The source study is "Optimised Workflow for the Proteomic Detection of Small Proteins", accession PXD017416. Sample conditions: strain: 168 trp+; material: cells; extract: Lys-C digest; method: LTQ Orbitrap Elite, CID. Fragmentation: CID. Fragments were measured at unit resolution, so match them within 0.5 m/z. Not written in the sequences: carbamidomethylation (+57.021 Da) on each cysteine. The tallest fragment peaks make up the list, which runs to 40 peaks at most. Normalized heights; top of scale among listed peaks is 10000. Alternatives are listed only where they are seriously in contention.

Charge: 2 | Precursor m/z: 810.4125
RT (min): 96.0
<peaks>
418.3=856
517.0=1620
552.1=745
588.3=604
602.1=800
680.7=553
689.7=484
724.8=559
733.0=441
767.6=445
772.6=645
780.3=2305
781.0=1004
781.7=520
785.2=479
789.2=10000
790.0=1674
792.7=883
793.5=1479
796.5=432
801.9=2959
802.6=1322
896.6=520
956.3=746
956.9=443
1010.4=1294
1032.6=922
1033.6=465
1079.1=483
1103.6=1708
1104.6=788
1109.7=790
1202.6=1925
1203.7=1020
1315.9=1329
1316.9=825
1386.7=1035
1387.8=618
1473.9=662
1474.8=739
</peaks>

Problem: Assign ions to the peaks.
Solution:
418.3,y4
588.3,y6
689.7,y12++
724.8,y13++
772.6,b6
1032.6,b8
517.0,b8++
1103.6,b9
1202.6,b10
1315.9,b11
1386.7,b12
1473.9,b13
1033.6,b8 isotope
1104.6,b9 isotope
1203.7,b10 isotope
1316.9,b11 isotope
1387.8,b12 isotope
1474.8,b13 isotope

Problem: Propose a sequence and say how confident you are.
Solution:
1. (+43.01)-QAPRFEMEAVLASK, very likely

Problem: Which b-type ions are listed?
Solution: b6, b8, b9, b10, b11, b12 and b13.

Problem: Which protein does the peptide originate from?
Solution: Putative peroxiredoxin YkuU (ykuU, O34564), residues 9 to 22.

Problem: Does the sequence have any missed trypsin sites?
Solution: The missed-cleavage count is 1, with no cut after R4.

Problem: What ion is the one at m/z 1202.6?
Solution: Ion: b10. m/z: 1202.6. Corresponds to the first 10 residues (QAPRFEMEAV), charge 1+.